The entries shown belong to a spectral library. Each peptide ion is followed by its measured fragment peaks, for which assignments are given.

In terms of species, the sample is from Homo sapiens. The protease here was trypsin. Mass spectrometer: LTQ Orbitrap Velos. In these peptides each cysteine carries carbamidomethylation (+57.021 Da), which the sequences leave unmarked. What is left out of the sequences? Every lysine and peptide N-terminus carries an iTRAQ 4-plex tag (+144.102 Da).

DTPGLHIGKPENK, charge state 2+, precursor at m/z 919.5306
	110.072   234 "imm. H"
	145.108   196 "cleaved tag"
	145.117   74
	155.082   64 "int(PG)"
	178.135   20
	188.152   160
	199.109   37 "int(TP)"
	223.156   120 "int(LH-CO)"
	227.103   28 "int(PE)"
	228.184   166
	238.120   24 "int(TPG-H2O)"
	246.195   25
	251.151   92 "int(LH)"
	256.131   59 "int(TPG)"
	260.138   471 "b1"
	268.166   38 "int(PGL)"
	285.193   48
	290.163   41
	291.216   271 "y1"
	301.201   85
	308.173   59 "int(GLH)"
	313.201   58
	317.159   29
	330.227   213 "int(GK)"
	333.191   130 "a2"
	336.167   48
	341.220   43
	343.176   40 "b2-H2O"
	358.222   62
	359.220   25
	361.186   332 "b2"
	370.257   28 "int(KP)"
	377.231   158
	387.218   20
	388.233   136 "y2-NH3"
	405.260   423 "y2"
	412.234   23
	414.212   63
	415.318   30
	440.228   26 "b3-H2O"
	443.312   91 "int(IGK)"
	444.260   211
	444.512   190
	444.591   154
	462.246   28
	471.233   46
	471.307   65
	478.278   37
	480.792   34 "y6²⁺"
	487.256   32
	488.263   93
	490.316   48
	497.251   84 "b4-H2O"
	506.273   41
	513.255   22
	515.260   566 "b4"
	516.256   97 "b4 isotope"
	516.315   23
	517.270   35
	518.310   42 "int(PGLHI)"
	534.303   80 "y3"
	537.334   55 "y7²⁺"
	544.287   31
	545.272   23
	547.338   36
	552.378   40
	556.324   77 "int(GKPE)"
	575.334   26 "int(PGLHIG)"
	580.372   92 "int(HIGK)"
	582.338   56
	584.314   24
	595.335   41
	600.350   295 "a5"
	605.864   76 "y8²⁺"
	610.333   46 "b5-H2O"
	613.345   59 "y4-H2O"
	614.331   84 "y4-NH3"
	628.346   293 "b5"
	631.357   999 "y4"
	669.412   26
	670.360   41
	671.354   44
	688.379   41
	719.397   44
	737.410   120 "a6"
	739.442   40 "y11²⁺"
	747.395   41 "b6-H2O"
	750.481   25
	765.405   138 "b6"
	783.451   20
	784.443   25
	816.473   42
	819.539   20
	847.532   66
	903.559   42 "y5"
	929.565   19
	943.556   23 "y6-NH3"
	960.577   151 "y6"
	1073.661   48 "y7"
	1210.722   46 "y8"
Confidence: 99%

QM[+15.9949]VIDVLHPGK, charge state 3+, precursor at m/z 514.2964
	110.071   999 "imm. H"
	120.081   135
	129.055   36
	133.043   45
	136.076   103
	145.108   300 "cleaved tag"
	145.117   86
	146.060   32
	155.083   33
	158.093   45
	159.092   28
	161.103   28
	163.119   516
	172.133   91
	174.055   39
	175.119   283
	183.149   45
	195.112   24
	197.129   25
	211.144   26
	215.140   39
	216.125   28
	216.147   28
	223.147   90 "y3²⁺"
	228.182   71
	232.140   34
	235.119   34
	244.177   27
	246.157   39
	251.150   36
	273.168   27 "b1"
	280.179   30
	282.672   29
	291.215   377 "y1"
	291.678   71 "y4²⁺"
	348.236   163 "y2"
	357.210   28
	360.219   76
	362.249   31
	374.254   27
	378.249   33
	387.678   27
	388.179   33
	388.268   98
	390.283   34
	402.247   59
	404.301   59
	405.277   27
	419.276   26
	420.206   52 "b2"
	420.250   45
	429.088   329
	442.244   27
	443.280   29
	444.260   255
	444.308   35
	444.409   54
	444.511   177
	444.562   36
	444.613   49
	445.644   38
	445.778   25
	446.294   159
	453.275   31
	454.308   36
	455.278   56 "b3-CH4SO"
	460.255   29
	461.316   48
	470.523   38
	475.776   27
	476.257   73
	492.968   25 "prec-CH4SO³⁺"
	494.282   37
	496.195   24
	496.313   55
	509.315   27
	512.296   49
	519.266   102 "b3"
	529.003   33
	564.334   59 "y4-H2O"
	565.302   34
	568.369   25
	579.340   26
	582.346   59 "y4"
	626.333   62
	631.060   42
	632.352   99 "b4"
	637.074   28
	683.385   205 "b5-CH4SO"
	711.377   27
	712.368   31
	721.438   78
	747.383   338 "b5"
	782.455   127 "b6-CH4SO"
	786.367   32
	846.453   201 "b6"
	880.442   87
	895.552   40
	896.573   27
	959.538   39 "b7"
Confidence: 99%